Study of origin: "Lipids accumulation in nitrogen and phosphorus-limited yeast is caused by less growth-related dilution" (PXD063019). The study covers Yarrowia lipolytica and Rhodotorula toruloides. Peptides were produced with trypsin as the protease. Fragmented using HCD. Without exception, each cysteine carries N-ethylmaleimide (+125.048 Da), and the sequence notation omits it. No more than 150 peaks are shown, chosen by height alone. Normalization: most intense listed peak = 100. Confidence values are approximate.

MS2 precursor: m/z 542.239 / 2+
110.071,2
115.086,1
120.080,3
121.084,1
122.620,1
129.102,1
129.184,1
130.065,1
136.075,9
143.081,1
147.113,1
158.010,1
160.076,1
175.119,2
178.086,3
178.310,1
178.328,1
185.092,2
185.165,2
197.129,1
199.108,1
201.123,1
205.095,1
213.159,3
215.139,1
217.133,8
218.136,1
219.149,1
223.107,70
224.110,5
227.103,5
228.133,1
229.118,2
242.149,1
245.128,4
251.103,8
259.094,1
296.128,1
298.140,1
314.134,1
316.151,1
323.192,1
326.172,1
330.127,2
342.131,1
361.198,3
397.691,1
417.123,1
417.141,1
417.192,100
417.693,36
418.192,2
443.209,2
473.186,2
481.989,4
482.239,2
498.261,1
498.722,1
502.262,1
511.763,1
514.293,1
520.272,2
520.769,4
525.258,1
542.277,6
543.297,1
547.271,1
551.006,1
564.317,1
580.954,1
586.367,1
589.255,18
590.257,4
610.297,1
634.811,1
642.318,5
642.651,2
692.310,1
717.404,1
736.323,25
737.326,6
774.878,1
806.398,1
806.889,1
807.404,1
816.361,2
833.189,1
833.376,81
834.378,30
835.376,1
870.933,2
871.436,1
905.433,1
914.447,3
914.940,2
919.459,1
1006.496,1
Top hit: SYPFCWR
Reliability: near certain
Modified residues: only the fixed ones
Monoisotopic mass: 1082.4644 Da
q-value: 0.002
Specificity: one end was not made by the enzyme
Residues the ladder does not order: none
Interpreted peaks: y5^2+ at 417.192, y5 at 833.376, a2 at 223.107, y5^2+ iso1 at 417.693, y5 iso1 at 834.378, y4 at 736.323, y3 at 589.255, imm. Y at 136.075, int PF-28 at 217.133, b2 at 251.103, y4 iso1 at 737.326, a2 iso1 at 224.110, int PF at 245.128, y3 iso1 at 590.257, imm. F at 120.080, y2 at 361.198, y1 at 175.119, y5^2+ iso2 at 418.192, int PFC at 473.186, y6^2+ at 498.722, y5 iso2 at 835.376, int PF-28 iso1 at 218.136, imm. F iso1 at 121.084